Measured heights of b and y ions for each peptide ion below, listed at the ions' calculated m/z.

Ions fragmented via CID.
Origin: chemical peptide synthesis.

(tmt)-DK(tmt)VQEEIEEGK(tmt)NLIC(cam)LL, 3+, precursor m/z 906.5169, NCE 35
345.197 (5) [b1]
405.217 (5) [y3]
465.295 (5) [b4^2]
529.816 (8) [b5^2]
580.357 (5) [y8^2]
594.337 (31) [b6^2]
650.879 (15) [b7^2]
715.401 (23) [b8^2]
765.942 (13) [y11^2]
779.922 (25) [b9^2]
801.523 (2) [b3]
808.433 (7) [b10^2]
929.582 (2) [b4]
987.062 (26) [b11^2]
1044.083 (21) [b12^2]
1058.625 (2) [b5]
1100.625 (52) [b13^2]
1102.686 (3) [y7]
1157.167 (100) [b14^2]
1159.707 (15) [y8]
1187.667 (13) [b6]
1237.182 (5) [b15^2]
1288.750 (7) [y9]
1300.751 (3) [b7]
1417.792 (5) [y10]
1429.794 (2) [b8]
1530.876 (2) [y11]
1558.836 (2) [b9]

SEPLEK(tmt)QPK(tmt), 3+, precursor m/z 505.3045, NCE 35
217.082 (6) [b2]
376.276 (9) [y1]
457.263 (31) [b6^2]
473.328 (89) [y2]
479.826 (20) [y4^2]
521.293 (100) [b7^2]
544.347 (11) [y5^2]
556.261 (6) [b5]
569.819 (3) [b8^2]
600.889 (3) [y6^2]
601.387 (17) [y3]
649.416 (46) [y7^2]

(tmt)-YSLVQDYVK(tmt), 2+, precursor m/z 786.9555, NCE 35
376.276 (26) [y1]
377.221 (1) [y4^2]
393.234 (12) [b1]
475.344 (12) [y2]
480.266 (22) [b2]
547.326 (2) [y7^2]
593.350 (32) [b3]
638.407 (93) [y3]
692.418 (34) [b4]
753.434 (20) [y4]
820.477 (14) [b5]
881.493 (31) [y5]
935.504 (100) [b6]
980.561 (29) [y6]
1093.646 (12) [y7]
1098.567 (18) [b7]
1180.677 (27) [y8]
1197.635 (21) [b8]

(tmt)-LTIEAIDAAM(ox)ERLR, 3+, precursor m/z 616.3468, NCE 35
222.656 (25) [y3^2]
431.732 (100) [y7^2]
581.306 (25) [y10^2]
686.429 (50) [b4]
757.466 (50) [b5]
780.419 (25) [b12^2]
836.961 (25) [b13^2]
985.577 (100) [b7]

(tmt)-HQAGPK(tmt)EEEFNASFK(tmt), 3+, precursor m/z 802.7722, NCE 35
248.147 (4) [b2^2]
367.229 (29) [b1]
376.276 (22) [y1]
495.288 (27) [b2]
523.344 (12) [y2]
536.287 (4) [y7^2]
539.332 (12) [b6^2]
566.325 (22) [b3]
603.853 (29) [b7^2]
610.376 (39) [y3]
623.346 (16) [b4]
668.375 (41) [b8^2]
681.413 (37) [y4]
720.399 (8) [b5]
732.896 (82) [b9^2]
795.456 (22) [y5]
806.430 (2) [b10^2]
843.959 (10) [y10^2]
863.452 (47) [b11^2]
892.485 (10) [y11^2]
898.970 (47) [b12^2]
920.996 (37) [y12^2]
942.525 (49) [y6]
956.514 (100) [y13^2]
1016.020 (6) [b14^2]
1020.544 (61) [y14^2]
1071.567 (24) [y7]
1077.657 (4) [b6]
1200.610 (12) [y8]
1206.700 (2) [b7]
1329.652 (4) [y9]
1335.742 (2) [b8]